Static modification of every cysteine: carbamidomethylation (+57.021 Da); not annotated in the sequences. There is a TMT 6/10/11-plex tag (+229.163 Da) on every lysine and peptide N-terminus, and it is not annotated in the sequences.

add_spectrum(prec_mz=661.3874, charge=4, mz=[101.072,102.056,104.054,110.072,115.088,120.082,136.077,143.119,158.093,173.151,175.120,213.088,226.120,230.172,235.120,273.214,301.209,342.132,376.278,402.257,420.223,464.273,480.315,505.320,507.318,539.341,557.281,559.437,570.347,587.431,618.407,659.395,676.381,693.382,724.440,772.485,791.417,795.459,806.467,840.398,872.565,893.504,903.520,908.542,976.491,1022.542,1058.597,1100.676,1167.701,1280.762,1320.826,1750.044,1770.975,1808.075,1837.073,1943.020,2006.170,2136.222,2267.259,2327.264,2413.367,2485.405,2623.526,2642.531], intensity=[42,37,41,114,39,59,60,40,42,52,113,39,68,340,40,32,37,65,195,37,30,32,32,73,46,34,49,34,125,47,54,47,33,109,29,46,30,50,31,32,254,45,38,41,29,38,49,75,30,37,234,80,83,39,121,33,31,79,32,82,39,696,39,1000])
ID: KLGDVEYKESIGEMK (secure, 99%)
PTMs: only the fixed ones
Chemical formula: C107[13C]16H204N22[15N]4O34S
Theoretical neutral mass: 2641.5172 Da
Precursor error: +1.2 ppm
Matched intensity: 49%
Backbone bonds with an ion: 10 of 14
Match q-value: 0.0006
Labelled peaks:
imm(E) 102.06
imm(M) 104.05
imm(Y) 136.08
tag ion 230.17
y1 376.28
y2 507.32
a1 559.44
b1 587.43
y4 693.38
y5 806.47
b4 872.57
y6 893.50
y7 1022.54
b6 1100.68
b9 1750.04
y11 1770.98
b10 1837.07
y13 1943.02
b13 2136.22
b14 2267.26
precursor 2642.53

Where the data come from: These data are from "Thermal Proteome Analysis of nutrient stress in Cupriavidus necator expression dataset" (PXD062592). Sample: Cupriavidus necator H16. The sample: strain: H16; material: cells. Proteins were subjected to digestion with trypsin. MS used: Q Exactive. Fragment peaks have been charge-reduced to 1+ wherever their charge could be determined.